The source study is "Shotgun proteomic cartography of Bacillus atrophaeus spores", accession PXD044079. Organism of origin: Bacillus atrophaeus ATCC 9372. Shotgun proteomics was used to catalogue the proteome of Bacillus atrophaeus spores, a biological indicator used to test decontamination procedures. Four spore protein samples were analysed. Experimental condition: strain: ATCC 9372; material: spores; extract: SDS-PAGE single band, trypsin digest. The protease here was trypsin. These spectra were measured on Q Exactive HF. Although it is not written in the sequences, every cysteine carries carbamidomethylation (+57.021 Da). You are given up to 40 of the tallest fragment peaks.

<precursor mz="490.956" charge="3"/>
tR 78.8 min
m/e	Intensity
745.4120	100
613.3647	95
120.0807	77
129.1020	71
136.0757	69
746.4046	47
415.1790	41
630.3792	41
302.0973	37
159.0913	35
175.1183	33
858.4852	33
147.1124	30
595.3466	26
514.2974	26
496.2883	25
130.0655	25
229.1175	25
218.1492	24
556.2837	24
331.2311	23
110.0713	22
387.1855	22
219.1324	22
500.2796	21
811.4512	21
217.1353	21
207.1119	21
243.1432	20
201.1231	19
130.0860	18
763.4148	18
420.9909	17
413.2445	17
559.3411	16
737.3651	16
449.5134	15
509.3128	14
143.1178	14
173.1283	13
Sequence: NKGITVIDADIIAK
Probability correct: 99%
Modifications: none; Formula: C65H115N17O21; Theoretical neutral mass: 1469.8453 Da; Matched intensity: 55%; Cleavages seen: 10 of 13; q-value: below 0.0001; From protein: Dephospho-CoA kinase (coaE, A0ABM5LZP8); Position in protein: 24-37; Measured neutral mass: 1469.846 Da; Order not shown by the fragments: N1-K2, G3-I4, D10-I11
Peak assignments: 129.1020 is y1-H2O | 130.0860 is y1-NH3 | 147.1124 is y1 | 201.1231 is y2-NH3 | 218.1492 is y2 | 229.1175 is int ID | 243.1432 is b2 | 302.0973 is int DAD | 331.2311 is y3 | 413.2445 is b4 | 415.1790 is int IDAD | 496.2883 is b5-H2O | 514.2974 is b5 | 559.3411 is y5 | 595.3466 is b6-H2O | 613.3647 is b6 | 630.3792 is y6 | 745.4120 is y7 | 858.4852 is y8